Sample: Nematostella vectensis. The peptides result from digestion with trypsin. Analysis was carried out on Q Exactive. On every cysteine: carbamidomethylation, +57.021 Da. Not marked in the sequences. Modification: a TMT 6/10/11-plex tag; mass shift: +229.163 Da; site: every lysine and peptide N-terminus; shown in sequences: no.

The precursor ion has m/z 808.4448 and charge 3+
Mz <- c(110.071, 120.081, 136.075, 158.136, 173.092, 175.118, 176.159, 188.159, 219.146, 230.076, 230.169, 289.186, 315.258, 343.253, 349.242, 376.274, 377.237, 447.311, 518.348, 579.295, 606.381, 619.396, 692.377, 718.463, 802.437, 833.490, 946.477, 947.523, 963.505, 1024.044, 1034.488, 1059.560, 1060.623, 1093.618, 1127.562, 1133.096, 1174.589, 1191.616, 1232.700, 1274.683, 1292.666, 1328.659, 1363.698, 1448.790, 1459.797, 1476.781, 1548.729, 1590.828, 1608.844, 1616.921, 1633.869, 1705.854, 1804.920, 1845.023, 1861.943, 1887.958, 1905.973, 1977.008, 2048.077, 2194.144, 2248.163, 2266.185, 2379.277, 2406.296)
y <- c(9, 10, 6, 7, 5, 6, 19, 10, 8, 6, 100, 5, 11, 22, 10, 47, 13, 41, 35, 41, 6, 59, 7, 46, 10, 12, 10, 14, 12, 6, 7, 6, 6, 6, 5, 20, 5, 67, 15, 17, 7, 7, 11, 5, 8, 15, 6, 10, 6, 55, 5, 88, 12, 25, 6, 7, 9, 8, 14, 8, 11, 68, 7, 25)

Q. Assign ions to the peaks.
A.
376.274 y1+ +K
447.311 y2+ +A
518.348 y3+ +A
619.396 y4+ +T
718.463 y5+ +V
833.490 y6+ +D
1060.623 y8+ +LN
1232.700 y10+ +TA
1616.921 y13+ +RLD
1845.023 y15+ +LD
1024.044 y17++ +SD
377.237 b1+ +F
579.295 b3+ +SD
692.377 b4+ +L
963.505 b6+ +DR
1191.616 b8+ +LD
1292.666 b9+ +T
1363.698 b10+ +A
1476.781 b11+ +L
1590.828 b12+ +N
1705.854 b13+ +D
1804.920 b14+ +V
1905.973 b15+ +T
1977.008 b16+ +A
946.477 b6-NH3+
1059.560 b7-NH3+
1174.589 b8-NH3+
1887.958 b15-H2O+
349.242 a1+
1448.790 a11+
802.437 parent-H2O+++
173.092 internal TA
230.076 internal ND
120.081 imm F
230.169 tag ion

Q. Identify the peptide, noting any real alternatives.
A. FSDLDRLDTALNDVTAAK
Conf.: 99%
Next best: nothing close

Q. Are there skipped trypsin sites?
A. The number of missed sites is 1: after R6.

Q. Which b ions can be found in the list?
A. b1, b3, b4, b6, b8, b9, b10, b11, b12, b13, b14, b15 and b16.

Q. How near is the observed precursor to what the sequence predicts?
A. The calculated value is m/z 808.4443, and the resulting error is +0.7 ppm.

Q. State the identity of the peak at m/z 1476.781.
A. The m/z 1476.781 peak is b11+, meaning the first 11 residues (FSDLDRLDTAL), charge 1+.